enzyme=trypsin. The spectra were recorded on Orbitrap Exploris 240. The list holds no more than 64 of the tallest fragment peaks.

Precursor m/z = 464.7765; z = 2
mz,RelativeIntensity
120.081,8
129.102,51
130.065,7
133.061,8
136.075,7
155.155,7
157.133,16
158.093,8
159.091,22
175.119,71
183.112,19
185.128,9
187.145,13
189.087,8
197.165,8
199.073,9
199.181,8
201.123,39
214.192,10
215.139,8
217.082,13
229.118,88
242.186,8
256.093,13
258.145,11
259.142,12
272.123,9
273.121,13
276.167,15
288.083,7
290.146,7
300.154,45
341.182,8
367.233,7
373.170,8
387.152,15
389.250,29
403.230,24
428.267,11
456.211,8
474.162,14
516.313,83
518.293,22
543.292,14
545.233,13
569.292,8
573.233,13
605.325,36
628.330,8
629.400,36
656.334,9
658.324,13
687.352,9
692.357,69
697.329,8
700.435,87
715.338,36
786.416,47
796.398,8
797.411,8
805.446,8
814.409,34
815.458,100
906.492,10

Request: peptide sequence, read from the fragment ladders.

Charge 2+ and m/z 464.7765 put the neutral mass of the precursor at 927.538 Da.

y-ion ladder, read starting at the C-terminus, from H2O plus a proton (19.018):
y2 290.146: +271.128 = a gap (could be D + R, in either order)
y3 403.230: +113.084 = L/I
y4 516.313: +113.083 = L/I
y5 629.400: +113.087 = L/I
y6 700.435: +71.035 = A
y7 815.458: +115.023 = D
Subtracting the last y ion from MH+: 113.09 = L/I

For the b series, read from the N-terminus and start from a proton (1.007):
b2 229.118: +228.111 = a gap (could be D + L/I, or E + V, or M + P, in either order)
b3 300.154: +71.036 = A

So far the sequence reads LDALLL[271.128], with masses in place of the unread parts. Each L may be isoleucine.

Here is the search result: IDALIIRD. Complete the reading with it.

271.128 = RD (calculated 271.128)
Its calculated mass is 927.539 Da, and the precursor gives 927.538.

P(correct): 0.99
Annotated peaks:
- y2, 290.146
- y3, 403.230
- y4, 516.313
- y5, 629.400
- y6, 700.435
- y7, 815.458
- b2, 229.118
- b3, 300.154
- y2-NH3, 273.121
- b7-H2O(2+), 389.250
- a2, 201.123
Probably mixed in: IDTGVTLSSEITR, 3+, precursor 464.58. Ions: y1 175.119, y2 276.167, y4 518.293, y5 605.325, y6 692.357, y7 805.446, y8 906.492